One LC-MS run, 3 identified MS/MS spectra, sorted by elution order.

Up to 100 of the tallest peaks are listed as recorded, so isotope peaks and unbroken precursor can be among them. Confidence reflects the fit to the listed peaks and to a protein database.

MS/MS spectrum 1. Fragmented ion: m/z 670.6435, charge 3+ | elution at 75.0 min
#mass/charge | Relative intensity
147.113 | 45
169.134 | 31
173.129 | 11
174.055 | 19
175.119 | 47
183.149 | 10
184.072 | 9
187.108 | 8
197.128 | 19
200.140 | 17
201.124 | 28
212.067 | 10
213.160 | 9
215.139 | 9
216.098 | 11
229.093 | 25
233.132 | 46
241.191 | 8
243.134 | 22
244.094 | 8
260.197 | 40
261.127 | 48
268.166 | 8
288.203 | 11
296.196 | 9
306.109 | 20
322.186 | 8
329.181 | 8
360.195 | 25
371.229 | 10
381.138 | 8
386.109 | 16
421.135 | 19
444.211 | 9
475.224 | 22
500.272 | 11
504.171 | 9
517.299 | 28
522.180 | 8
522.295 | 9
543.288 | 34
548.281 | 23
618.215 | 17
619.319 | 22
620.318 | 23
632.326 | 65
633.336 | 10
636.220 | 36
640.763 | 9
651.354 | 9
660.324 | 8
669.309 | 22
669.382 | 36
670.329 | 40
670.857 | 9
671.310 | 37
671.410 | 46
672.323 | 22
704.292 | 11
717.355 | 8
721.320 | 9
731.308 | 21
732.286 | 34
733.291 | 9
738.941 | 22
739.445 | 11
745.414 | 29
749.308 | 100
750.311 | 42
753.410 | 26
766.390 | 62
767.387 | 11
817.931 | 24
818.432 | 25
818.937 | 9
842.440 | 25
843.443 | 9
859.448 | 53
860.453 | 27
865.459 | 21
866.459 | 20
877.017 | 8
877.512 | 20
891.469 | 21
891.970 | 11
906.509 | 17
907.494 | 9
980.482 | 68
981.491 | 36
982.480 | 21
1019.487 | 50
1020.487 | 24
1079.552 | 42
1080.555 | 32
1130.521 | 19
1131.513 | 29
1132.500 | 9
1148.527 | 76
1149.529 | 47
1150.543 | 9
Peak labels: y1+ 147.113, y2+ 260.197, b2+ 306.109, int(TNL) 329.181, y3-H2O+ 371.229, b3+ 421.135, int(DTNL) 444.211, y4-NH3+ 500.272, b4-H2O+ 504.171, y4+ 517.299, b4+ 522.180, b5-H2O+ 618.215, y5+ 632.326, b5+ 636.220, a6+ 721.320, b6-H2O+ 731.308, b6-NH3+ 732.286, b6-NH3+ isotope 733.291, y6+ 745.414, b6+ 749.308, b6+ isotope 750.311, y7+ 859.448, y7+ isotope 860.453, y8+ 1019.487, y8+ isotope 1020.487, y9-H2O+ 1130.521, y9+ 1148.527, y9+ isotope 1149.529
Top candidate: SW[+31.9898]DTNLIEC[+57.0215]NLDQELK [fairly confident]
Elemental formula: C84H132N22O33S
Precursor error: +1.9 ppm
Explained intensity: 37%
Measured neutral mass: 2008.909 Da

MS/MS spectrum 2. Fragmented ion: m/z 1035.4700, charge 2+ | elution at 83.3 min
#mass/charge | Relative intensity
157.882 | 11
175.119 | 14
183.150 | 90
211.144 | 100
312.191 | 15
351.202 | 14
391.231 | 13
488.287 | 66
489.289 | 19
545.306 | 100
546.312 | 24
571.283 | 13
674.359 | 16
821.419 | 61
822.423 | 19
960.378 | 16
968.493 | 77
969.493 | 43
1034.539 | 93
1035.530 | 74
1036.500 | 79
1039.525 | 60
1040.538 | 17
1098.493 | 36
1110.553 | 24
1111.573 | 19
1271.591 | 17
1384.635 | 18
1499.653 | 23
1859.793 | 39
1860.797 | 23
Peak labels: a2+ 183.150, b2+ 211.144, b3+ 312.191, b4-H2O+ 351.202, y3+ 391.231, y4+ 488.287, y4+ isotope 489.289, y5+ 545.306, y5+ isotope 546.312, b6+ 571.283, y6+ 674.359, y7+ 821.419, y7+ isotope 822.423, b9+ 960.378, y8+ 968.493, y8+ isotope 969.493, y9+ 1039.525, y10+ 1110.553, y12+ 1384.635, y13+ 1499.653, y17+ 1859.793, y17+ isotope 1860.797
Top candidate: [+26.0157]-LATGSDDNC[+57.0215]AAFFEGPPFK [fairly confident]
Precursor error: +2.6 ppm
Explained intensity: 71%
Measured neutral mass: 2068.925 Da

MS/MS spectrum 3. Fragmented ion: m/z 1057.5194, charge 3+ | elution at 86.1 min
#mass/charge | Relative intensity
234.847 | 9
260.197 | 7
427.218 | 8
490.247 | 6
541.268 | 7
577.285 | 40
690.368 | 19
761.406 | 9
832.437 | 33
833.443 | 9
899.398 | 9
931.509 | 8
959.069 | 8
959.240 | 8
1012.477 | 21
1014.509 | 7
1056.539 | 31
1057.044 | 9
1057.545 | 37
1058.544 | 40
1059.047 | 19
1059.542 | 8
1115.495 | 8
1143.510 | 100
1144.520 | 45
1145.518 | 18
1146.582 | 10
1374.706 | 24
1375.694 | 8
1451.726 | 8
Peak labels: y2+ 260.197, int(PSLE) 427.218, y4+ 490.247, y5+ 577.285, y6+ 690.368, y7+ 761.406, y8+ 832.437, y8+ isotope 833.443, b9+ 899.398, y9+ 931.509, b10+ 1012.477, y19++ 1014.509, b11+ 1143.510, b11+ isotope 1144.520, b11+ 2nd isotope 1145.518, y11+ 1146.582, y13+ 1374.706
Top candidate: RSYSSSSGSLMPSLENLDLSQVAAISN[+0.9840]DLK [fairly confident]
Elemental formula: C133H220N36O51S
Precursor error: -2.7 ppm
Explained intensity: 65%
Measured neutral mass: 3169.536 Da

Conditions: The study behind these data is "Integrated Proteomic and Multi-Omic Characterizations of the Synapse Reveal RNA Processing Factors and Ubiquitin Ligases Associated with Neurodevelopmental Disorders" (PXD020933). Species listed for the study: Homo sapiens and Mus musculus. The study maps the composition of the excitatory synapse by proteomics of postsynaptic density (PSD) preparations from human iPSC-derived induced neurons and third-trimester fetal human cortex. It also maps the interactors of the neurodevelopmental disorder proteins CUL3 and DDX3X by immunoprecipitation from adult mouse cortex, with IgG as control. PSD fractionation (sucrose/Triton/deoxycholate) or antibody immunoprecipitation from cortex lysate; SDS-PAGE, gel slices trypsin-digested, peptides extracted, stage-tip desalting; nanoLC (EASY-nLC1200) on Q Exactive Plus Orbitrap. Experimental condition: strain: hiPSC-derived induced neurons; material: induced neurons; time: 3 weeks; extract: postsynaptic density fraction. Proteolytic enzyme: trypsin. Fragmentation by HCD.